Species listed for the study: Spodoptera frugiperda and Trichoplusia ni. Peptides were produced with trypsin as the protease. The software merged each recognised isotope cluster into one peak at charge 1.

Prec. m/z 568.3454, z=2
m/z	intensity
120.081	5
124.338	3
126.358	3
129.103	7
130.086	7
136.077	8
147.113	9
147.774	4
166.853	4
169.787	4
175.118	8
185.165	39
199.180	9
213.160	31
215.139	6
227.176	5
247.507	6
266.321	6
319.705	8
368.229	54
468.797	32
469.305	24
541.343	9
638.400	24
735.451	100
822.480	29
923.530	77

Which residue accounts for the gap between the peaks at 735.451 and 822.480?
The separation is 87.029, consistent with serine (S) at residue mass 87.032.

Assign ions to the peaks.
y1 +R (175.118); y5 (541.343); y6 +P (638.400); y6²⁺ (319.705); y7 +P (735.451); y7²⁺ (368.229); y8 +S (822.480); y9 +T (923.530); b2 +VL (213.160); a2 (185.165); int. LT (215.139)

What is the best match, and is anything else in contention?
  VLTSPPPGIVR 99%

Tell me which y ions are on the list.
y1, y5, y6, y7, y8 and y9.

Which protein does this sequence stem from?
polyribonucleotide nucleotidyltransferase (LOC113504870, A0A7E5WSM3, Trichoplusia ni), residues 737 to 747.